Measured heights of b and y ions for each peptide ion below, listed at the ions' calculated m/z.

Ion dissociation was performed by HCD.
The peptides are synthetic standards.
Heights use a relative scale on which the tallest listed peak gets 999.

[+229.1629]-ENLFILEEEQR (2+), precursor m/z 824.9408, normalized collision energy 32
pico m/z 175.119, int. 440 = y1
pico m/z 303.178, int. 999 = y2
pico m/z 359.213, int. 460 = b1
pico m/z 432.220, int. 340 = y3
pico m/z 473.256, int. 420 = b2
pico m/z 561.263, int. 450 = y4
pico m/z 586.340, int. 519 = b3
pico m/z 690.305, int. 160 = y5
pico m/z 733.408, int. 779 = b4
pico m/z 803.389, int. 330 = y6
pico m/z 846.492, int. 929 = b5
pico m/z 916.473, int. 330 = y7
pico m/z 959.576, int. 480 = b6
pico m/z 1063.542, int. 460 = y8
pico m/z 1088.619, int. 519 = b7
pico m/z 1176.626, int. 210 = y9
pico m/z 1217.661, int. 360 = b8
pico m/z 1290.669, int. 410 = y10
pico m/z 1346.704, int. 440 = b9
pico m/z 1474.763, int. 150 = b10

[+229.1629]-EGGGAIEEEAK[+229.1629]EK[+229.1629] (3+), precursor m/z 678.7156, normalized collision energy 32
pico m/z 359.213, int. 400 = b1
pico m/z 376.276, int. 380 = y1
pico m/z 416.234, int. 90 = b2
pico m/z 431.792, int. 170 = y3^2+
pico m/z 467.310, int. 899 = y4^2+
pico m/z 473.256, int. 70 = b3
pico m/z 505.318, int. 330 = y2
pico m/z 530.277, int. 50 = b4
pico m/z 531.832, int. 500 = y5^2+
pico m/z 596.353, int. 549 = y6^2+
pico m/z 601.314, int. 320 = b5
pico m/z 660.874, int. 180 = y7^2+
pico m/z 714.398, int. 300 = b6
pico m/z 717.416, int. 130 = y8^2+
pico m/z 752.935, int. 110 = y9^2+
pico m/z 765.414, int. 370 = b11^2+
pico m/z 781.445, int. 120 = y10^2+
pico m/z 809.956, int. 160 = y11^2+
pico m/z 829.935, int. 519 = b12^2+
pico m/z 838.467, int. 999 = y12^2+
pico m/z 843.441, int. 410 = b7
pico m/z 862.576, int. 90 = y3
pico m/z 933.613, int. 160 = y4
pico m/z 972.484, int. 240 = b8
pico m/z 1062.656, int. 60 = y5
pico m/z 1101.526, int. 330 = b9
pico m/z 1172.563, int. 90 = b10
pico m/z 1191.698, int. 80 = y6
pico m/z 1320.741, int. 90 = y7

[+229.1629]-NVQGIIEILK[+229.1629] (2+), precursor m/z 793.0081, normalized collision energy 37
pico m/z 344.213, int. 999 = b1
pico m/z 376.276, int. 919 = y1
pico m/z 443.282, int. 679 = b2
pico m/z 489.360, int. 609 = y2
pico m/z 571.340, int. 629 = b3
pico m/z 602.444, int. 450 = y3
pico m/z 628.362, int. 599 = b4
pico m/z 731.486, int. 450 = y4
pico m/z 741.446, int. 719 = b5
pico m/z 844.570, int. 549 = y5
pico m/z 854.530, int. 430 = b6
pico m/z 957.655, int. 110 = y6
pico m/z 983.572, int. 719 = b7
pico m/z 1014.676, int. 509 = y7
pico m/z 1096.656, int. 390 = b8
pico m/z 1142.735, int. 290 = y8
pico m/z 1209.740, int. 200 = b9
pico m/z 1241.803, int. 130 = y9

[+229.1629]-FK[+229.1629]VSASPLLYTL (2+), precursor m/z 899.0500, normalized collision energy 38
pico m/z 132.102, int. 10 = y1
pico m/z 233.150, int. 100 = y2
pico m/z 377.239, int. 20 = b1
pico m/z 396.213, int. 10 = y3
pico m/z 539.837, int. 599 = b6^2+
pico m/z 588.363, int. 90 = b7^2+
pico m/z 644.905, int. 999 = b8^2+
pico m/z 701.447, int. 340 = b9^2+
pico m/z 734.497, int. 50 = b2
pico m/z 782.979, int. 40 = b10^2+
pico m/z 833.565, int. 40 = b3
pico m/z 920.597, int. 40 = b4
pico m/z 991.634, int. 60 = b5
pico m/z 1078.666, int. 120 = b6
pico m/z 1288.803, int. 60 = b8
pico m/z 1401.887, int. 30 = b9

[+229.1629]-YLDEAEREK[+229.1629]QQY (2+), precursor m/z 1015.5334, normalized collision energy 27
pico m/z 393.234, int. 110 = b1
pico m/z 506.318, int. 90 = b2
pico m/z 621.345, int. 569 = b3
pico m/z 640.843, int. 120 = y8^2+
pico m/z 705.365, int. 999 = y9^2+
pico m/z 750.387, int. 180 = b4
pico m/z 762.878, int. 100 = y10^2+
pico m/z 795.456, int. 140 = y4
pico m/z 796.938, int. 190 = b9^2+
pico m/z 860.967, int. 260 = b10^2+
pico m/z 924.499, int. 140 = y5
pico m/z 924.996, int. 819 = b11^2+
pico m/z 950.467, int. 300 = b6
pico m/z 1080.600, int. 270 = y6
pico m/z 1106.568, int. 70 = b7
pico m/z 1235.611, int. 160 = b8
pico m/z 1280.680, int. 160 = y8
pico m/z 1409.722, int. 529 = y9
pico m/z 1524.749, int. 130 = y10
pico m/z 1637.833, int. 110 = y11

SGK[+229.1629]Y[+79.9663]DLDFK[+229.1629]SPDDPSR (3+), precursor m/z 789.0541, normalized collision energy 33
pico m/z 175.119, int. 90 = y1
pico m/z 359.204, int. 999 = y3
pico m/z 474.231, int. 140 = y4
pico m/z 565.804, int. 10 = y8^2+
pico m/z 639.338, int. 250 = y9^2+
pico m/z 686.310, int. 30 = y6
pico m/z 696.852, int. 20 = y10^2+
pico m/z 753.393, int. 160 = y11^2+
pico m/z 773.342, int. 30 = y7
pico m/z 796.910, int. 70 = b9^2+
pico m/z 840.426, int. 20 = b10^2+
pico m/z 860.375, int. 90 = b5
pico m/z 946.466, int. 170 = b12^2+
pico m/z 1003.979, int. 599 = b13^2+
pico m/z 1088.486, int. 130 = b7
pico m/z 1096.022, int. 20 = b15^2+

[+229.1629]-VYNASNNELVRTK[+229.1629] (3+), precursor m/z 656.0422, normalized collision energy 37
pico m/z 329.239, int. 799 = b1
pico m/z 376.276, int. 999 = y1
pico m/z 423.292, int. 599 = y5^2+
pico m/z 477.323, int. 599 = y2
pico m/z 492.302, int. 200 = b2
pico m/z 606.345, int. 400 = b3
pico m/z 677.382, int. 400 = b4
pico m/z 680.891, int. 200 = y10^2+
pico m/z 737.912, int. 400 = y11^2+
pico m/z 819.444, int. 999 = y12^2+

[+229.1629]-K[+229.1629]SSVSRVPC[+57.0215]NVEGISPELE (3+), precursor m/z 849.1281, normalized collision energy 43
pico m/z 148.060, int. 999 = y1
pico m/z 261.145, int. 863 = y2
pico m/z 294.218, int. 68 = b1^2+
pico m/z 337.734, int. 34 = b2^2+
pico m/z 381.250, int. 119 = b3^2+
pico m/z 390.187, int. 34 = y3
pico m/z 430.784, int. 119 = b4^2+
pico m/z 474.300, int. 51 = b5^2+
pico m/z 487.240, int. 271 = y4
pico m/z 552.351, int. 593 = b6^2+
pico m/z 574.272, int. 34 = y5
pico m/z 587.428, int. 372 = b1
pico m/z 601.885, int. 85 = b7^2+
pico m/z 650.411, int. 34 = b8^2+
pico m/z 674.460, int. 85 = b2
pico m/z 730.426, int. 85 = b9^2+
pico m/z 761.492, int. 102 = b3
pico m/z 787.448, int. 660 = b10^2+
pico m/z 836.982, int. 169 = b11^2+
pico m/z 860.561, int. 102 = b4
pico m/z 901.503, int. 660 = b12^2+
pico m/z 930.014, int. 999 = b13^2+
pico m/z 947.593, int. 85 = b5
pico m/z 986.556, int. 135 = b14^2+
pico m/z 1030.072, int. 68 = b15^2+
pico m/z 1103.694, int. 51 = b6
pico m/z 1143.120, int. 34 = b17^2+

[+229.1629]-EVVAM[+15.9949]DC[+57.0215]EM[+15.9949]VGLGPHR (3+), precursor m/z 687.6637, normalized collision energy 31
pico m/z 175.119, int. 190 = y1
pico m/z 312.178, int. 20 = y2
pico m/z 318.682, int. 60 = y6^2+
pico m/z 359.213, int. 50 = b1
pico m/z 368.217, int. 20 = y7^2+
pico m/z 409.231, int. 170 = y3
pico m/z 441.734, int. 20 = y8^2+
pico m/z 458.281, int. 150 = b2
pico m/z 466.252, int. 519 = y4
pico m/z 557.350, int. 500 = b3
pico m/z 579.336, int. 140 = y5
pico m/z 586.271, int. 100 = y10^2+
pico m/z 628.387, int. 509 = b4
pico m/z 636.358, int. 999 = y6
pico m/z 643.784, int. 30 = y11^2+
pico m/z 735.426, int. 350 = y7
pico m/z 775.422, int. 270 = b5
pico m/z 882.461, int. 200 = y8
pico m/z 890.449, int. 390 = b6
pico m/z 943.936, int. 50 = b15^2+
pico m/z 1011.504, int. 90 = y9
pico m/z 1050.480, int. 90 = b7
pico m/z 1171.535, int. 50 = y10
pico m/z 1179.522, int. 110 = b8
pico m/z 1286.562, int. 30 = y11
pico m/z 1326.558, int. 30 = b9

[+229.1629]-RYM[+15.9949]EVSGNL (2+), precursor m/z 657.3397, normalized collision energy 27
pico m/z 132.102, int. 40 = y1
pico m/z 246.145, int. 140 = y2
pico m/z 303.166, int. 50 = y3
pico m/z 386.271, int. 40 = b1
pico m/z 390.198, int. 140 = y4
pico m/z 413.210, int. 150 = b4^2+
pico m/z 462.744, int. 230 = b5^2+
pico m/z 489.267, int. 50 = y5
pico m/z 506.260, int. 170 = b6^2+
pico m/z 534.771, int. 100 = b7^2+
pico m/z 549.335, int. 30 = b2
pico m/z 591.792, int. 999 = b8^2+
pico m/z 696.370, int. 30 = b3
pico m/z 825.413, int. 60 = b4
pico m/z 924.481, int. 100 = b5
pico m/z 1011.513, int. 50 = b6
pico m/z 1068.535, int. 80 = b7

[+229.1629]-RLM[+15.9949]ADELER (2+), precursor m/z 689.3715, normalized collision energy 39
pico m/z 175.119, int. 999 = y1
pico m/z 304.162, int. 40 = y2
pico m/z 359.218, int. 10 = b4^2+
pico m/z 386.271, int. 220 = b1
pico m/z 416.731, int. 30 = b5^2+
pico m/z 417.246, int. 260 = y3
pico m/z 481.252, int. 30 = b6^2+
pico m/z 499.355, int. 30 = b2
pico m/z 537.794, int. 20 = b7^2+
pico m/z 546.288, int. 789 = y4
pico m/z 602.316, int. 30 = b8^2+
pico m/z 661.315, int. 60 = y5
pico m/z 732.352, int. 90 = y6
pico m/z 832.455, int. 80 = b5
pico m/z 961.497, int. 20 = b6
pico m/z 1203.624, int. 20 = b8

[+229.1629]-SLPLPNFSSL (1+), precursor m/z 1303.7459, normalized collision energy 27
pico m/z 317.202, int. 70 = b1
pico m/z 430.286, int. 440 = b2
pico m/z 527.339, int. 60 = b3
pico m/z 640.423, int. 999 = b4
pico m/z 664.330, int. 360 = y6
pico m/z 737.476, int. 20 = b5
pico m/z 777.414, int. 20 = y7
pico m/z 851.519, int. 90 = b6
pico m/z 874.467, int. 410 = y8
pico m/z 987.551, int. 110 = y9
pico m/z 998.587, int. 130 = b7
pico m/z 1085.619, int. 110 = b8
pico m/z 1172.651, int. 110 = b9